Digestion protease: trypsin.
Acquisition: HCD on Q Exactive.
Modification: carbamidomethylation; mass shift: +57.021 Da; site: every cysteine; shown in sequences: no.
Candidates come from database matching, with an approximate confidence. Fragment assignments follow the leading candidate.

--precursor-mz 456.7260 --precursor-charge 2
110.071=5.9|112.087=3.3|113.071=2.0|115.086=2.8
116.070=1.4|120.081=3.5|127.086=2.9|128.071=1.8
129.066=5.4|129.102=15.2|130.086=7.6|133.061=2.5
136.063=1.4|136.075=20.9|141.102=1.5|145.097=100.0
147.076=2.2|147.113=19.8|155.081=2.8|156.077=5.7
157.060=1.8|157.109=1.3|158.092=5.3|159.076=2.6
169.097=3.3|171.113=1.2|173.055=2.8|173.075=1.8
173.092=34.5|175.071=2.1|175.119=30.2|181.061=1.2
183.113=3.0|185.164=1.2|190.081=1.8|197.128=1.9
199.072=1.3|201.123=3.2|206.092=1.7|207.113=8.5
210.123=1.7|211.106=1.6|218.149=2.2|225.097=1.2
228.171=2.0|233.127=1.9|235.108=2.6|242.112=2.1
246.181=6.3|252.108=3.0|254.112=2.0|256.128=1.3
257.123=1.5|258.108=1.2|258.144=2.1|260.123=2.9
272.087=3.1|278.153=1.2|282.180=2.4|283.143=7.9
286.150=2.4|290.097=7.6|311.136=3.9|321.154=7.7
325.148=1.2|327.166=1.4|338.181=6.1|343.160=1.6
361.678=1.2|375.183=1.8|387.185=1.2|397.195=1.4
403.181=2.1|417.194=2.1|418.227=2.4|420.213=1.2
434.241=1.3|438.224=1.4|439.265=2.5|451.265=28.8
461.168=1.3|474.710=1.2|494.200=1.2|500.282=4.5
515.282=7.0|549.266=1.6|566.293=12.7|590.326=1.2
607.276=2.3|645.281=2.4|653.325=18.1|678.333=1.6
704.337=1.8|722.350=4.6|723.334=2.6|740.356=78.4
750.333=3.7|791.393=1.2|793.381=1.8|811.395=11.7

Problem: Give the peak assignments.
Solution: a2 = 145.097 | y6 = 740.356 | b2 = 173.092 | y1 = 175.119 | y3 = 451.265 | imm. Y = 136.075 | y5 = 653.325 | y4 = 566.293 | y7 = 811.395 | y2-NH3 = 321.154 | internal-SSD = 290.097 | y2 = 338.181 | y1-NH3 = 158.092 | y6-H2O = 722.350 | imm. R-NH3 = 112.087 | internal-SSD-H2O = 272.087 | b3 = 260.123 | b2-H2O = 155.081 | internal-AS = 159.076 | y6-NH3 = 723.334 | internal-SS-CO = 147.076 | internal-SSDL = 403.181 | internal-SS = 175.071 | b3-H2O = 242.112 | y7-H2O = 793.381 | internal-SS-H2O = 157.060 | y4-NH3 = 549.266 | y7-H2O++ = 397.195 | y5++ = 327.166 | y3-NH3 = 434.241 | y1-H2O = 157.109 | y6-H2O++ = 361.678

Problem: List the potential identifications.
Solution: TASSDLYR
Match confidence: confident
Other possibilities: none

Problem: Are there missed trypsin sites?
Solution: Missed sites: 0.

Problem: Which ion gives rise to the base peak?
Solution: Peak at m/z 145.097, assigned a2: the first 2 residues (TA), charge 1+, minus CO.